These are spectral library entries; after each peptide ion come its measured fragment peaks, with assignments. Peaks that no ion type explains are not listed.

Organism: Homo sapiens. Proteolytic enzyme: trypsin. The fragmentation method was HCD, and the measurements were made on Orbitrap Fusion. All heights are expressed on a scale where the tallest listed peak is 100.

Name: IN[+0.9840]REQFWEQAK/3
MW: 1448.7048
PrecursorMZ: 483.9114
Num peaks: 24
101.07 30 Imm-Q
102.06 15 Imm-E
120.08 67 Imm-F
129.10 100 y1-H2O
130.09 43 y1-NH3
147.11 51 y1
159.09 35 Imm-W
200.14 6 y2-H2O
201.12 18 a2
218.15 28 y2
229.12 5 b2
240.10 6 int(EQ-H2O)
258.11 6 int(EQ)
316.13 5 int(WE)
328.20 5 y3-H2O
329.18 16 y3-NH3
346.21 9 y3
457.24 10 y4-H2O
475.25 13 y4
529.24 9 int(N[+0.9840]REQ)
611.31 8 y9 2+
660.30 16 y10-NH3 2+
661.33 18 y5
668.82 67 y10 2+
Certainty: 98%